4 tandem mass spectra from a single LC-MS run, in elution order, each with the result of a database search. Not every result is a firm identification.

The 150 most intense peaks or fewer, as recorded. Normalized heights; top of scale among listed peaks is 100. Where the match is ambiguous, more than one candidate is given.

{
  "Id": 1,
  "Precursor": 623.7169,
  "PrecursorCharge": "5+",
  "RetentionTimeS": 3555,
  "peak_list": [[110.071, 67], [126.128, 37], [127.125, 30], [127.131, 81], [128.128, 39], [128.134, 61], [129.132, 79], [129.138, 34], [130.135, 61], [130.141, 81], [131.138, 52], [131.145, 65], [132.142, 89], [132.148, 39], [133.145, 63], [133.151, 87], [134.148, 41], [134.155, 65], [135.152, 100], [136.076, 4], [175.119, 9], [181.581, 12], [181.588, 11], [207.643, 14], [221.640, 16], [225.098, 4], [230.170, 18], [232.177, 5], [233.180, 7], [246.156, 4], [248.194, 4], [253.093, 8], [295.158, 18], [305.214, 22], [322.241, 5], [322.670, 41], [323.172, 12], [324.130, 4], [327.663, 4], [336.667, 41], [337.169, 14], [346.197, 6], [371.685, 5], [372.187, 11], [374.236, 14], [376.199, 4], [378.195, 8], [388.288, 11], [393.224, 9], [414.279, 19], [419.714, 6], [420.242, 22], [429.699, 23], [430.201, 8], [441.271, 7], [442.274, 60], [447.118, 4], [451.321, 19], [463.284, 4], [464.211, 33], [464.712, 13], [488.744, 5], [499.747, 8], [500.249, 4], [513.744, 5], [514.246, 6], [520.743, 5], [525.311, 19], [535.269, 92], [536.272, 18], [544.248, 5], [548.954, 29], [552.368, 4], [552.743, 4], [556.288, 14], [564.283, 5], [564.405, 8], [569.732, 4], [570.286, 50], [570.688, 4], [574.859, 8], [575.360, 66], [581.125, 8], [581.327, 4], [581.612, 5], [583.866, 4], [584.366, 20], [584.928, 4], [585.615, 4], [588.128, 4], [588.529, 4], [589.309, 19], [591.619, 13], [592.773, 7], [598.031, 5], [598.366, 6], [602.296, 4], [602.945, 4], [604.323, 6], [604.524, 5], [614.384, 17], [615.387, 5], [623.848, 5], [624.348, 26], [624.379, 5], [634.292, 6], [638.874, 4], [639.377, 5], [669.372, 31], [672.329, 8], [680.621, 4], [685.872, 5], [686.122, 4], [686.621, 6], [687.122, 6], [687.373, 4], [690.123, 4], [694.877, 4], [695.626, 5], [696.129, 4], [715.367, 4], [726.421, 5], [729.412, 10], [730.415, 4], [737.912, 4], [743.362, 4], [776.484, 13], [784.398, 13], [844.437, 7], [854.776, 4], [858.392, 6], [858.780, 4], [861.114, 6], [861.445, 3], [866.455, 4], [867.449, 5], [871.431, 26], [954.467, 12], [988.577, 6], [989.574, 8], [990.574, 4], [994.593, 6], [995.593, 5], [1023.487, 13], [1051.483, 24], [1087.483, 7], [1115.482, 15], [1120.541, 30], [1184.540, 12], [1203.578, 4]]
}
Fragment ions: y_1 451.321, y_2 614.384, y_3 729.412, y_4 844.437, y_5^2 638.874, b_1 420.242, b_2 535.269, b_3 672.329, b_3^2 336.667, b_4 743.362, b_4^2 372.187, b_5 858.392, b_5^2 429.699, b_3-H2O^2 327.663, b_6-H3PO4^2 464.211, b_7-H3PO4^2 513.744, a_4 715.367, internal DHA 324.130, imm H 110.071, imm Y 136.076, whole tag 305.214, tag reporter 126.128, tag reporter 127.125, tag reporter 127.131, tag reporter 128.128, tag reporter 128.134, tag reporter 129.132, tag reporter 129.138, tag reporter 130.135, tag reporter 130.141, tag reporter 131.138, tag reporter 131.145, tag reporter 132.142, tag reporter 132.148, tag reporter 133.145, tag reporter 133.151, tag reporter 134.148, tag reporter 134.155, tag reporter 135.152, b_3^2 13C 337.169, b_5^2 13C 430.201, b_6-H3PO4^2 13C 464.712, b_2 13C 536.272, y_2 13C 615.387, y_5^2 13C 639.377, y_3 13C 730.415
Candidate sequences:
#1 (+304.21)-DDHADS(+79.97)VT(+79.97)TK(+304.21)K(+304.21)DDYK(+304.21) - 0.50
#2 (+304.21)-DDHADS(+79.97)VTT(+79.97)K(+304.21)K(+304.21)DDYK(+304.21) - 0.50
Protein match: RNA-binding protein, putative (PF3D7_1110400, Q8IIQ7)
Organism: Plasmodium falciparum
Neutral mass: 3113.548 Da

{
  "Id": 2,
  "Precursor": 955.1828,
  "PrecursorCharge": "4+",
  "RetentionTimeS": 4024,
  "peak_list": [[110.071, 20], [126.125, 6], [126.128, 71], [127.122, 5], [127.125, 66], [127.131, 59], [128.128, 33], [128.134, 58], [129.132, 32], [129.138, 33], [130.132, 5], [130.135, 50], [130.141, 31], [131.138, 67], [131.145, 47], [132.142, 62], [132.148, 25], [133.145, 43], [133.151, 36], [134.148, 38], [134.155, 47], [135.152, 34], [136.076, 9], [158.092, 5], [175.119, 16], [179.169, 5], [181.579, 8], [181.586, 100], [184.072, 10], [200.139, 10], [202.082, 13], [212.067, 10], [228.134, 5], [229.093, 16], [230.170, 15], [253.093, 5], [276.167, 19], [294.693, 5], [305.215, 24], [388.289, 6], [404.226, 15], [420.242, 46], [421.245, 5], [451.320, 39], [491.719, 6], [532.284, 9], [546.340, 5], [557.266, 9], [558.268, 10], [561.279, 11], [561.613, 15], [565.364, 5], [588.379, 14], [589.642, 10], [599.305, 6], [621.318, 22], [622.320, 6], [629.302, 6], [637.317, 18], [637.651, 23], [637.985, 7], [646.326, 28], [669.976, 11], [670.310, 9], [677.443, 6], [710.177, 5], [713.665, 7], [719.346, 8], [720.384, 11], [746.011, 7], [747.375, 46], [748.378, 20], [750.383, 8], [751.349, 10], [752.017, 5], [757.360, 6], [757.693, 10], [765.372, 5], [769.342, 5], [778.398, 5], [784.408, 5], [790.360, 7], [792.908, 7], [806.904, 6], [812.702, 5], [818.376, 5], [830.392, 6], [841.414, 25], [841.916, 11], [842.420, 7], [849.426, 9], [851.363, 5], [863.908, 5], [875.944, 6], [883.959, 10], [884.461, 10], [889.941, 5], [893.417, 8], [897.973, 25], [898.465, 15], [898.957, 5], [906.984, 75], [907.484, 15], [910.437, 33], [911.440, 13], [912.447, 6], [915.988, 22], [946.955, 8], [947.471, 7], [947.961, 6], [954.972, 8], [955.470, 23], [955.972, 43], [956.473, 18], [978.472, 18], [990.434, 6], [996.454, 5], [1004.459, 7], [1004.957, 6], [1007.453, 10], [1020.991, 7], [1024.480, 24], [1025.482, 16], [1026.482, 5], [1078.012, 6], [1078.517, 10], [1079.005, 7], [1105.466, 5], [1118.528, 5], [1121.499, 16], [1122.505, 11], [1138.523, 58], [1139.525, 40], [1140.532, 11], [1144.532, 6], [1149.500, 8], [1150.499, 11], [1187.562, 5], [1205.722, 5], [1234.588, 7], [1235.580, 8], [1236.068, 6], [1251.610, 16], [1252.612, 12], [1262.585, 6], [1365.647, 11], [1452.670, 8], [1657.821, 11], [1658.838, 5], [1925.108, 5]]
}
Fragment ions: y_1 175.119, y_2 276.167, y_3 404.226, y_4 532.284, y_5 646.326, y_6 747.375, y_7 910.437, y_8 1024.480, y_9 1138.523, y_10 1251.610, y_11 1365.647, y_12 1452.670, y_1-NH3 158.092, y_5-NH3 629.302, y_7-NH3 893.417, y_8-NH3 1007.453, y_9-NH3 1121.499, y_10-NH3 1234.588, imm H 110.071, imm Y 136.076, whole tag 305.215, tag reporter 126.125, tag reporter 126.128, tag reporter 127.122, tag reporter 127.125, tag reporter 127.131, tag reporter 128.128, tag reporter 128.134, tag reporter 129.132, tag reporter 129.138, tag reporter 130.132, tag reporter 130.135, tag reporter 130.141, tag reporter 131.138, tag reporter 131.145, tag reporter 132.142, tag reporter 132.148, tag reporter 133.145, tag reporter 133.151, tag reporter 134.148, tag reporter 134.155, tag reporter 135.152, y_6 13C 748.378, y_7 13C 911.440, y_7 13C2 912.447, y_8 13C 1025.482, y_8 13C2 1026.482, y_9-NH3 13C 1122.505, y_9 13C 1139.525, y_9 13C2 1140.532, y_10-NH3 13C 1235.580, y_10 13C 1252.612
Candidate sequences:
#1 (+304.21)-NS(+79.97)NVEEHLRNNSIDMNNSNINNYTNQQTR - 0.85
PTMs: a TMTpro tag on the N-terminus and phosphorylation on S2
Molecular formula: C144[13C]7H243N50[15N]2O60PS
Cleavages seen: 12 of 28
Neutral mass: 3816.702 Da

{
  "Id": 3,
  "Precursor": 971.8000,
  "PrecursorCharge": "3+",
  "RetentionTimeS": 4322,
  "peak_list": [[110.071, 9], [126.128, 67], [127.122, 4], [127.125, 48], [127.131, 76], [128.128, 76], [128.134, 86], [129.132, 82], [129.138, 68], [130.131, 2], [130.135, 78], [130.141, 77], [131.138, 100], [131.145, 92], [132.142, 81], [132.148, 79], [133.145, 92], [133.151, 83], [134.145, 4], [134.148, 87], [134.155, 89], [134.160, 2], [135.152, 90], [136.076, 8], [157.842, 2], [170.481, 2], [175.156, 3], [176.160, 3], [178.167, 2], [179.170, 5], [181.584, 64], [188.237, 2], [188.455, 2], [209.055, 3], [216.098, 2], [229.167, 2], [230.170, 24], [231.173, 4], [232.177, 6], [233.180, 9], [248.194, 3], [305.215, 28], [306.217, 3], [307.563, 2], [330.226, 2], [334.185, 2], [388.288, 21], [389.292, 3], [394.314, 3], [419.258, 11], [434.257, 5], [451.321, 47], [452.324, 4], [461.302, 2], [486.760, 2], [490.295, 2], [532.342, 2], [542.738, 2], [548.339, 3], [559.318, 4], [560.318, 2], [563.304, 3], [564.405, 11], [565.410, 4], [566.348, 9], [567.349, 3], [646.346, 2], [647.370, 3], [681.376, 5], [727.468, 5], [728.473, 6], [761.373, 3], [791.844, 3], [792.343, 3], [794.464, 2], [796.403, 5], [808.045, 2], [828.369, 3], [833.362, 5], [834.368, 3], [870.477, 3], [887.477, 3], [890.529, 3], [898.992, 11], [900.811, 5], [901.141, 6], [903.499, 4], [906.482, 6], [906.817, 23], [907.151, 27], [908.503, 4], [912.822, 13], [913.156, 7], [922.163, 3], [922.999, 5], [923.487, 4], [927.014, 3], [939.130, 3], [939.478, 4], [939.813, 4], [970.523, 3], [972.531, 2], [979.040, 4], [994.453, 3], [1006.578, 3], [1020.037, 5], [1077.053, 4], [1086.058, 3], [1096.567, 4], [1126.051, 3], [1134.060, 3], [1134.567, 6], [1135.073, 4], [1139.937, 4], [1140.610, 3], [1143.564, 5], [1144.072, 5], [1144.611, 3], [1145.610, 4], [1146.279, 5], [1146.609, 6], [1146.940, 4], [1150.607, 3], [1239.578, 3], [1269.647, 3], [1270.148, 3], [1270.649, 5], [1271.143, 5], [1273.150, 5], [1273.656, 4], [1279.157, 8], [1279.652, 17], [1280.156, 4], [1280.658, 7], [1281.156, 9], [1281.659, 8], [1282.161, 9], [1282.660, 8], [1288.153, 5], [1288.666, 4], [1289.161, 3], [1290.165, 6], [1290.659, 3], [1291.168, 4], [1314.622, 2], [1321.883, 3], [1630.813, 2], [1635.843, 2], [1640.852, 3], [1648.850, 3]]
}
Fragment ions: y_1 451.321, y_2 566.348, y_3 681.376, y_4 796.403, b_1 419.258, b_2 490.295, y_2-H2O 548.339, y_11-H3PO4^2 979.040, b_3-H3PO4 559.318, b_4-H3PO4 646.346, b_5-H3PO4 761.373, b_11-H3PO4^2 927.014, whole tag 305.215, tag reporter 126.128, tag reporter 127.122, tag reporter 127.125, tag reporter 127.131, tag reporter 128.128, tag reporter 128.134, tag reporter 129.132, tag reporter 129.138, tag reporter 130.131, tag reporter 130.135, tag reporter 130.141, tag reporter 131.138, tag reporter 131.145, tag reporter 132.142, tag reporter 132.148, tag reporter 133.145, tag reporter 133.151, tag reporter 134.145, tag reporter 134.148, tag reporter 134.155, tag reporter 134.160, tag reporter 135.152, whole tag 13C 306.217, y_1 13C 452.324, b_3-H3PO4 13C 560.318, y_2 13C 567.349
Candidate sequences:
#1 (+304.21)-NAS(+79.97)SDFK(+304.21)RELNS(+79.97)DDDK(+304.21) - 0.70
#2 (+304.21)-NASS(+79.97)DFK(+304.21)RELNS(+79.97)DDDK(+304.21) - 0.30
Protein match: Serine/arginine-rich splicing factor 4 (PF3D7_1022400, Q8IJI0)
Organism: Plasmodium falciparum
Neutral mass: 2912.378 Da

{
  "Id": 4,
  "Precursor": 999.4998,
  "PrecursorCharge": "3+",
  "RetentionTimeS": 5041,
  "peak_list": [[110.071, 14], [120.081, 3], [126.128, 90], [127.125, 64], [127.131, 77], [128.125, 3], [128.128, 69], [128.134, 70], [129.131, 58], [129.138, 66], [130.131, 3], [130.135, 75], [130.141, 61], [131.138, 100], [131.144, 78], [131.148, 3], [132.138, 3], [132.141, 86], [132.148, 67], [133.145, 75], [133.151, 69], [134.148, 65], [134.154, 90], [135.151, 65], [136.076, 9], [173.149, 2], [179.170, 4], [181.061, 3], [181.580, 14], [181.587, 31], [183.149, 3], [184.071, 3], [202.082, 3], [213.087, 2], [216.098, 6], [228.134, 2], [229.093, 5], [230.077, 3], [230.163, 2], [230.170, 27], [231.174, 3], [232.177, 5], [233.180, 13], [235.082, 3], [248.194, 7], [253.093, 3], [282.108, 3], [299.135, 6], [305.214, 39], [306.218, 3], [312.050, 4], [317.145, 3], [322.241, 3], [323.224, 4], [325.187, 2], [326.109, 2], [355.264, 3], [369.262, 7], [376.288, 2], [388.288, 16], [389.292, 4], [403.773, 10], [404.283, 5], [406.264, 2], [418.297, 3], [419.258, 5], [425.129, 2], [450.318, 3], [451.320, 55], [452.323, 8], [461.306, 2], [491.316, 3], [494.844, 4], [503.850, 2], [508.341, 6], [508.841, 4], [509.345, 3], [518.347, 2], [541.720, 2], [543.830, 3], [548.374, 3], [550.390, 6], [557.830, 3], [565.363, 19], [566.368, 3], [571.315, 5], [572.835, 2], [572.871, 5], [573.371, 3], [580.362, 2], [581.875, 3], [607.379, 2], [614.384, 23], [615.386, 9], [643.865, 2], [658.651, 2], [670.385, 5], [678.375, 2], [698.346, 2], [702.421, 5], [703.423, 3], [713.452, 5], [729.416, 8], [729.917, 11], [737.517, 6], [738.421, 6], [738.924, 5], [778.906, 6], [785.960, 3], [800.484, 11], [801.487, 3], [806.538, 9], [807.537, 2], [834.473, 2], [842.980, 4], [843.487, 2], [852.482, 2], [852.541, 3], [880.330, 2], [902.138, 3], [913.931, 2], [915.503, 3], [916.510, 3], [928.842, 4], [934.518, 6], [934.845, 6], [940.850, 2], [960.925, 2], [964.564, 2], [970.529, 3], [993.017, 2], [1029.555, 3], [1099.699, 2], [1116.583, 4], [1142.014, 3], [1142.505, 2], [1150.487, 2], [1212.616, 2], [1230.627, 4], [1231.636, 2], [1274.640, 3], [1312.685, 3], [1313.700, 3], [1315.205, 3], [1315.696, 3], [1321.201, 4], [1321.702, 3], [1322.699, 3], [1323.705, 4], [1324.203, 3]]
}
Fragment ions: y_1 451.320, y_2 614.384, y_3 713.452, y_4 800.484, y_5 915.503, y_6 1029.555, y_7 1116.583, y_8 1230.627, b_1 737.517, b_1^2 369.262, b_4^2 557.830, y_8-H2O 1212.616, b_2-H3PO4 806.538, b_2-H3PO4^2 403.773, b_5-H3PO4^2 572.871, imm Y 136.076, whole tag 305.214, tag reporter 126.128, tag reporter 127.125, tag reporter 127.131, tag reporter 128.125, tag reporter 128.128, tag reporter 128.134, tag reporter 129.131, tag reporter 129.138, tag reporter 130.131, tag reporter 130.135, tag reporter 130.141, tag reporter 131.138, tag reporter 131.144, tag reporter 131.148, tag reporter 132.138, tag reporter 132.141, tag reporter 132.148, tag reporter 133.145, tag reporter 133.151, tag reporter 134.148, tag reporter 134.154, tag reporter 135.151, whole tag 13C 306.218, y_1 13C 452.323, b_5-H3PO4^2 13C 573.371, y_2 13C 615.386, y_4 13C 801.487, b_2-H3PO4 13C 807.537, y_5 13C 916.510, y_8 13C 1231.636
Candidate sequences:
#1 (+304.21)-K(+304.21)S(+79.97)PLQS(+79.97)EDINSNDSVYK(+304.21) - 0.75
#2 (+304.21)-K(+304.21)S(+79.97)PLQSEDINS(+79.97)NDSVYK(+304.21) - 0.25
Protein match: Uncharacterized protein (PF3D7_1122400, Q8IIE2)
Organism: Plasmodium falciparum
Neutral mass: 2995.478 Da

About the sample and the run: organism=Plasmodium falciparum 3D7. The study examines how stimulation loop phosphorylation (T695) and cGMP binding regulate the Plasmodium falciparum cGMP-dependent protein kinase PKG during egress. Schizonts from a PKG-GFP control line and rapamycin-treated T695A and T695E mutant lines were synchronised with compound 2, released for 15 minutes, and profiled by TMTpro 18-plex phosphoproteomics. All conditions are mixed in each run. Sample details: strain: 3D7; material: schizonts; treatment: compound 2 for 2 h then washout for 15 min; extract: phosphopeptides (SMOAC TiO2 and Fe-NTA), high pH reversed-phase fraction; tmt mix: PKG-GFP control, pkg T695A and pkg T695E lines (rapamycin treated), 3 biological x 2 technical replicates; fraction: 4. Proteolytic enzyme: trypsin. Acquired on Orbitrap Eclipse with HCD.